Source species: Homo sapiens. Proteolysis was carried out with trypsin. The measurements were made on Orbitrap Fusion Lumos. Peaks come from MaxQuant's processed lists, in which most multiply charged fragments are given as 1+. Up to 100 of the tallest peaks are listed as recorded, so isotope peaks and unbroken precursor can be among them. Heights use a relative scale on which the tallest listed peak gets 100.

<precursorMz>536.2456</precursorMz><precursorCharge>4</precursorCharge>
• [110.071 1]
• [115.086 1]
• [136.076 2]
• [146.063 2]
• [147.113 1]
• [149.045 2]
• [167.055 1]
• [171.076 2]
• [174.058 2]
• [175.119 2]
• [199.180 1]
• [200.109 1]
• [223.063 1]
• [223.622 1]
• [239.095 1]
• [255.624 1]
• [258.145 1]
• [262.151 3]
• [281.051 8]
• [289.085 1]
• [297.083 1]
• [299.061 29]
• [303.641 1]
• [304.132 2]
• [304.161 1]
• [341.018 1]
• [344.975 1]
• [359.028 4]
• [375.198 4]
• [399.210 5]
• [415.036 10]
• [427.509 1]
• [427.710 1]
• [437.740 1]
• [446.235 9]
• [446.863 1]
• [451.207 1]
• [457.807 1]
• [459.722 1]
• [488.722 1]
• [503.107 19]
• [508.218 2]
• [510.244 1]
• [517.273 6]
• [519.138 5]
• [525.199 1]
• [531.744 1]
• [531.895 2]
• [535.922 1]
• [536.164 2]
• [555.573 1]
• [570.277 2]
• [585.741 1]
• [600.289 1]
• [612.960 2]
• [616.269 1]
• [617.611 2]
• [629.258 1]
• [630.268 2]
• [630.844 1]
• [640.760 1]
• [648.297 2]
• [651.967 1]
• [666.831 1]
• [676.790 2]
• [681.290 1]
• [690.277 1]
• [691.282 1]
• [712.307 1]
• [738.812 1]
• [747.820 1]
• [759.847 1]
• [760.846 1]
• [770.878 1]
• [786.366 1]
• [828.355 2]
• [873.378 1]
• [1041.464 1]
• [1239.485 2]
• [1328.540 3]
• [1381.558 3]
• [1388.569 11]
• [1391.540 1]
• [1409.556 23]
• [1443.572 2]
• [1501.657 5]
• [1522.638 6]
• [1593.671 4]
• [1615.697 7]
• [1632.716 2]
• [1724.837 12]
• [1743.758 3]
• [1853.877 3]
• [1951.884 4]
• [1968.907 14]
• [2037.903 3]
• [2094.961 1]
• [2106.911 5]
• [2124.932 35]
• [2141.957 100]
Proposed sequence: unknown
Precursor neutral mass: 2140.953 Da